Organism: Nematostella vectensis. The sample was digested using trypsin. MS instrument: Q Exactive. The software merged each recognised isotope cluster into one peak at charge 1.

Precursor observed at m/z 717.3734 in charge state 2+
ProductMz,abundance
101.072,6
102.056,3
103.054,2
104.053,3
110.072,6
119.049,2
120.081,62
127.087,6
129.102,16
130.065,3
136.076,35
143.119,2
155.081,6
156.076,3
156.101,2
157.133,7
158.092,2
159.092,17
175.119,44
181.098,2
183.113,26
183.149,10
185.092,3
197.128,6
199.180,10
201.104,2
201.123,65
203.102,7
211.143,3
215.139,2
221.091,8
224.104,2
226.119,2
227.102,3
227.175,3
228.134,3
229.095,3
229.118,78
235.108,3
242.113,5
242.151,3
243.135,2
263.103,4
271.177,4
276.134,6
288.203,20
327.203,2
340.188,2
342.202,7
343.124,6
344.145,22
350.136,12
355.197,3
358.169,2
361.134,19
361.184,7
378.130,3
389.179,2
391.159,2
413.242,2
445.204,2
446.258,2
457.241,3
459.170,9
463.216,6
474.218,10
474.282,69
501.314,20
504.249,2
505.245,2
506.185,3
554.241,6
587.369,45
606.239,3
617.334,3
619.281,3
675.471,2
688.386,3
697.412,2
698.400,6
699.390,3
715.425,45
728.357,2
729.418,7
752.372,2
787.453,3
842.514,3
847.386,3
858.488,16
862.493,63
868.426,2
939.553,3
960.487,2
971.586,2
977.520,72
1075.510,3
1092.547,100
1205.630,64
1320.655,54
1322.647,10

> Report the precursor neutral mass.
First m/z − 1.00728, then × 2: 1432.732 Da.

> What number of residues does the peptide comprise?
A total of 11 residues.

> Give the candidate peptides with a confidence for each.
IDLDDFQIWLR 0.99

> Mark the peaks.
- y(8), 1092.547
- b(2), 229.118
- y(7), 977.520
- y(3), 474.282
- a(2), 201.123
- y(9), 1205.630
- y(6), 862.493
- imm. F, 120.081
- y(10), 1320.655
- y(5), 715.425
- y(4), 587.369
- y(1), 175.119
- DLD internal, 344.145
- y(2), 288.203
- imm. W, 159.092
- DLDD internal, 459.170
- b(3), 342.202
- imm. Q, 101.072
- y(5)-NH3, 698.400
- FQ internal, 276.134
- b(5)-H2O, 554.241
- y(2)-NH3, 271.177
- DF internal, 263.103
- DDFQ internal, 506.185
- QI internal, 242.151
- DDF internal, 378.130
- b(7), 847.386
- y(8)-NH3, 1075.510
- DF-CO internal, 235.108
- y(7)-NH3, 960.487
- DFQI internal, 504.249
- DFQ internal, 391.159
- y(1)-NH3, 158.092

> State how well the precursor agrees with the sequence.
The computed m/z is 717.3748; the error is therefore -2.0 ppm.

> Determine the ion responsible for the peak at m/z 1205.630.
Ion: y(9). m/z: 1205.630. Corresponds to the last 9 residues (LDDFQIWLR), charge 1+.

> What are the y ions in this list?
y1, y2, y3, y4, y5, y6, y7, y8, y9 and y10.

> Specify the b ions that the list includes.
b2, b3 and b7.